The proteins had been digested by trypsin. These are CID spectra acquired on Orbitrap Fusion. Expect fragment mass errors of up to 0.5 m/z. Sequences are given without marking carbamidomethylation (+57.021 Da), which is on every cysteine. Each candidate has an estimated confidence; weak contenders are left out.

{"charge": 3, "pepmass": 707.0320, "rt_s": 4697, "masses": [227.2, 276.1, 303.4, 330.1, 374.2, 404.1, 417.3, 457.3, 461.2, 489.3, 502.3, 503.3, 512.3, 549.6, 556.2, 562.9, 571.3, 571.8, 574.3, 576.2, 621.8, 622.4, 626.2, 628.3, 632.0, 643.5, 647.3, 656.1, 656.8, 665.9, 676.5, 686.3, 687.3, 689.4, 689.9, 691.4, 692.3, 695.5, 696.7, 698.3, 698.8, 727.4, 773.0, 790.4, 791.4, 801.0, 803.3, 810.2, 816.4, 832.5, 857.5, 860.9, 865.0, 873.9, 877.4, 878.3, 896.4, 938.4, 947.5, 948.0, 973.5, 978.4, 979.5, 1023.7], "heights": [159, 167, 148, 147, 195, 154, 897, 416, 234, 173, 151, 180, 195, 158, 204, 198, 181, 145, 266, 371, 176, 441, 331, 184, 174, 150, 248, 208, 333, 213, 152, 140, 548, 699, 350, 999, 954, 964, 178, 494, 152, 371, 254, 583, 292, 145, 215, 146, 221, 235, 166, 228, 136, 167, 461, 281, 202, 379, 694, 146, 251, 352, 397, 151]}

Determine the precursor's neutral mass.
2118.074 Da, where the mass equals 3 times (m/z − 1.00728).

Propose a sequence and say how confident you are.
  LLFQGKPGAASATSVDSWQR [0.99]

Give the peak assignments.
y2+ +QR = 303.4, y3+ +W = 489.3, y4+ +S = 576.2, y5+ +D = 691.4, y6+ +V = 790.4, y7+ +S = 877.4, y8+ +T = 978.4, y17++ = 873.9, b2+ +LL = 227.2, b3+ +F = 374.2, b4+ +Q = 502.3, b6+ +GK = 687.3, b12++ = 571.3, b13++ +T = 621.8, b19++ = 973.5, y6+ M+1 = 791.4, y7+ M+1 = 878.3

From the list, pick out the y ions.
y2, y3, y4, y5, y6, y7, y8 and y17.

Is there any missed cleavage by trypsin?
It has none.